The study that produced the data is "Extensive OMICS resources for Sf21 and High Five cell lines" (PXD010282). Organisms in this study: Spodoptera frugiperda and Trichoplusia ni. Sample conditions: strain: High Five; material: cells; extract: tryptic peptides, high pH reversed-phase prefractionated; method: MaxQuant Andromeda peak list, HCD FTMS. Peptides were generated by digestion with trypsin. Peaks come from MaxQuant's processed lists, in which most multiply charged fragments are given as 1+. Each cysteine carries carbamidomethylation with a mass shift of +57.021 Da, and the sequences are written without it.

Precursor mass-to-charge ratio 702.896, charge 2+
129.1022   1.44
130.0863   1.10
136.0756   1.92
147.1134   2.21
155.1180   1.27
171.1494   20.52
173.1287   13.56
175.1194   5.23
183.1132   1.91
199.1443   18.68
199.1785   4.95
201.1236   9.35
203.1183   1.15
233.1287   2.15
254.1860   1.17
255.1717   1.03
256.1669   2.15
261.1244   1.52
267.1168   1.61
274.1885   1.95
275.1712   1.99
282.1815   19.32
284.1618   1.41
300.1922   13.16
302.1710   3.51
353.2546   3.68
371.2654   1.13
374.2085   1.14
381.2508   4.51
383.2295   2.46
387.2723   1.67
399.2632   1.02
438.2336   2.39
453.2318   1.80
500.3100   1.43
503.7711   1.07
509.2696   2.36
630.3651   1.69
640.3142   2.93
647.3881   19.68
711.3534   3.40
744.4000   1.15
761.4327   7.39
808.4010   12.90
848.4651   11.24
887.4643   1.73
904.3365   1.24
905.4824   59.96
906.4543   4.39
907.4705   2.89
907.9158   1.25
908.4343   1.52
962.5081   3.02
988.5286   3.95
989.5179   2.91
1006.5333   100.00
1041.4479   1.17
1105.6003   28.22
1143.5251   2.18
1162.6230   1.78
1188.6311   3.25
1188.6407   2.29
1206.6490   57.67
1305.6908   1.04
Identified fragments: Imm-Y (136.0756), a2 (171.1494), internal VT-CO (173.1287), y1 (175.1194), internal VT-H2O (183.1132), b2 (199.1443), internal VT (201.1236), internal PY-CO (233.1287), internal PY (261.1244), y2 (274.1885), b3-H2O (282.1815), internal TVT-H2O (284.1618), b3 (300.1922), internal TVT (302.1710), a4 (371.2654), internal PYL (374.2085), b4-H2O (381.2508), y3 (387.2723), b4 (399.2632), b5 (500.3100), y9^2 (503.7711), y5-NH3 (630.3651), y5 (647.3881), y6-NH3 (744.4000), y6 (761.4327), y7 (848.4651), y8 (905.4824), y9-H2O (988.5286), y9 (1006.5333), y10 (1105.6003), y11-H2O (1188.6407), y11 (1206.6490)
Hits: {"VVTVTGSNPYLVR": "near certain, 99%"}
Modified residues: none | Chemical formula: C63H105N17O19 | Theoretical neutral mass: 1403.7773 Da | Cleavages seen: 10 of 12 | Neutral mass: 1403.777 Da